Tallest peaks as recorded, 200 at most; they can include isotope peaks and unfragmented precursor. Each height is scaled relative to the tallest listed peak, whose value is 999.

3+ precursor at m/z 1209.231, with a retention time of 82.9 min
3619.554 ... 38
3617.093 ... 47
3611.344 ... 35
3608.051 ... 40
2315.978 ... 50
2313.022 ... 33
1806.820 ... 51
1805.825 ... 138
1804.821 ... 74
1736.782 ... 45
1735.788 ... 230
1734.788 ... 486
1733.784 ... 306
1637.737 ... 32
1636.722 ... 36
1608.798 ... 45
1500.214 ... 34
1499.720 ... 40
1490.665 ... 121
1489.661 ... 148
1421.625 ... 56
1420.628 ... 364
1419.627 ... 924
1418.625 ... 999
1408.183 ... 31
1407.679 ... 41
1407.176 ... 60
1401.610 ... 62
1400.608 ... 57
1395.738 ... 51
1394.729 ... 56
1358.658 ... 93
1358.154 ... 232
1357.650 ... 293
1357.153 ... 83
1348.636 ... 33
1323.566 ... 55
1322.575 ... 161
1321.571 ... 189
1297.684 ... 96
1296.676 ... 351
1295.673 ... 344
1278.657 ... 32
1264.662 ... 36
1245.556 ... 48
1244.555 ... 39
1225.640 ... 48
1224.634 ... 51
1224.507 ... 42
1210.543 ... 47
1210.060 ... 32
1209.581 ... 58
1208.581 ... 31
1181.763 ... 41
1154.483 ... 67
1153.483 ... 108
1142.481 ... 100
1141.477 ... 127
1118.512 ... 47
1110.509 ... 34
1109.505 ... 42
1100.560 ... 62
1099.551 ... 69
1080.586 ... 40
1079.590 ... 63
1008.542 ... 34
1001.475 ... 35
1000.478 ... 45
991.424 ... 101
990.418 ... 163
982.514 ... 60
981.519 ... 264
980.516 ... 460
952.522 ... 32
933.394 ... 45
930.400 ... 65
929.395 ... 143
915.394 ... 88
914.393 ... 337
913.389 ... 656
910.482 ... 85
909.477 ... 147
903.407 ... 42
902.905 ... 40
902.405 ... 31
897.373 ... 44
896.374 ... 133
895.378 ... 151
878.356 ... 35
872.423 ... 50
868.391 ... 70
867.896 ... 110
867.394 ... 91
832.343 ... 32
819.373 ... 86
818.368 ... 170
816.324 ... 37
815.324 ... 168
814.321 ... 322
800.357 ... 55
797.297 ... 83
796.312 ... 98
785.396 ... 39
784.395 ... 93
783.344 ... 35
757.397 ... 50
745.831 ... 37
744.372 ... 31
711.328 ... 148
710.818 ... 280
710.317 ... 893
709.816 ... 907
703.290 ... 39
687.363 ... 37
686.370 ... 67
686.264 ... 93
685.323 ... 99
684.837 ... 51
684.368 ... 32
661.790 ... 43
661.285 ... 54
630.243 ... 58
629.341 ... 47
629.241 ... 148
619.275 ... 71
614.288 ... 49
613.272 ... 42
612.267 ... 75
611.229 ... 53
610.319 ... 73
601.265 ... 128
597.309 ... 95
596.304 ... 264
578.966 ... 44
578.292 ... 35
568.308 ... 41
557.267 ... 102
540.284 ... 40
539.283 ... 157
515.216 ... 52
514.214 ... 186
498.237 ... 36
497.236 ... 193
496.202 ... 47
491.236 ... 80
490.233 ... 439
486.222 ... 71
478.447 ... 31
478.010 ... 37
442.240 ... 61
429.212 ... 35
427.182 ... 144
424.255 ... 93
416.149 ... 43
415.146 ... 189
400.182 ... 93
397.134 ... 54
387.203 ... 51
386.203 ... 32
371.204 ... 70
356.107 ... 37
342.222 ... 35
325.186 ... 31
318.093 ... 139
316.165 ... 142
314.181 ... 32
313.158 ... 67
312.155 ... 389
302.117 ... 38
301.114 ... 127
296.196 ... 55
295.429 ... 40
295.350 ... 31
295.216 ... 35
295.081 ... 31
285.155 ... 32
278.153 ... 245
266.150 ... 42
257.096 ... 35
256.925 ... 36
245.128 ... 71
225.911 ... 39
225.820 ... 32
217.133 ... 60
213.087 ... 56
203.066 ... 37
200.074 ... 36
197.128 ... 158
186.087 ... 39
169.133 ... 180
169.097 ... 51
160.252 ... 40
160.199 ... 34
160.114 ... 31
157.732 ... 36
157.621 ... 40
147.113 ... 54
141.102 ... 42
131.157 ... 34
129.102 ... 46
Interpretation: SDDPVDGQVPVVQDAGK[GG]APFAPPAYGDAQEPDMK 99%
Protein's organism: Phaffia rhodozyma | Order not shown by the fragments: S1-D2, P10-V11, V12-K17, P23-A24, A28-Q29, P31-D32
Identified fragments: 129.102 is y1-H2O+; 141.102 is AP-CO internal; 147.113 is y1+; 169.097 is AP internal; 169.133 is PV-CO internal; 186.087 is GQ internal; 197.128 is PV internal; 203.066 is b2+; 213.087 is DP internal; 217.133 is PF-CO internal; 245.128 is PF internal; 266.150 is APP internal; 278.153 is y2+; 285.155 is GQV internal; 296.196 is VPV internal; 301.114 is DGQ internal; 302.117 is DGQ internal iso1; 312.155 is DPV internal; 313.158 is DPV internal iso1; 314.181 is K[GG]A internal; 316.165 is APF internal; 318.093 is b3+; 325.186 is QVP internal; 371.204 is AGK[GG] internal; 387.203 is APFA internal; 397.134 is b4-H2O+; 400.182 is VDGQ internal; 415.146 is b4+; 416.149 is b4+ iso1; 424.255 is QVPV internal; 427.182 is DDPV internal; 429.212 is PPAY internal; 442.240 is AGK[GG]A internal; 486.222 is a5+; 490.233 is y4+; 491.236 is y4+ iso1; 496.202 is b5-H2O+; 497.236 is PVDGQ internal; 498.237 is PVDGQ internal iso1; 514.214 is b5+; 515.216 is b5+ iso1; 539.283 is PVVQD internal; 540.284 is PVVQD internal iso1; 596.304 is PVDGQV internal; 597.309 is PVDGQV internal iso1; 601.265 is y5-H2O+; 610.319 is PVVQDA internal; 611.229 is b6-H2O+; 619.275 is y5+; 629.241 is b6+; 630.243 is b6+ iso1; 661.285 is y12++; 661.790 is y12++ iso1; 686.264 is b7+; 709.816 is y13++; 710.317 is y13++ iso1; 710.818 is y13++ iso2; 796.312 is b8-H2O+; 797.297 is b8-NH3+; 800.357 is y7-H2O+; 814.321 is b8+; 815.324 is b8+ iso1; 816.324 is b8+ iso2; 818.368 is y7+; 819.373 is y7+ iso1; 867.394 is y16++; 867.896 is y16++ iso1; 868.391 is y16++ iso2; 895.378 is b9-H2O+; 896.374 is b9-H2O+ iso1; 897.373 is b9-H2O+ iso2; 902.905 is y17++; 903.407 is y17++ iso1; 913.389 is b9+; 914.393 is b9+ iso1; 915.394 is b9+ iso2; 933.394 is y8+; 990.418 is y9+; 991.424 is y9+ iso1; 1109.505 is b11+; 1110.509 is b11+ iso1; 1153.483 is y10+; 1154.483 is y10+ iso1; 1321.571 is y12+; 1322.575 is y12+ iso1; 1348.636 is y25-NH3++; 1357.153 is y25++; 1400.608 is y13-H2O+; 1401.610 is y13-NH3+; 1418.625 is y13+; 1419.627 is y13+ iso1; 1420.628 is y13+ iso2; 1421.625 is y13+ iso3; 1489.661 is y14+; 1490.665 is y14+ iso1; 1636.722 is y15+; 1637.737 is y15+ iso1; 1733.784 is y16+; 1734.788 is y16+ iso1; 1735.788 is y16+ iso2; 1736.782 is y16+ iso3; 1804.821 is y17+; 1805.825 is y17+ iso1; 1806.820 is y17+ iso2

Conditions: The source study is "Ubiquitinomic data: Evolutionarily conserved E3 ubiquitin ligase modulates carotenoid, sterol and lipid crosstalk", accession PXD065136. The origin of the sample is Phaffia rhodozyma. Enzymatic digestion was performed using trypsin. Recorded with HCD fragmentation (instrument: Q Exactive HF-X).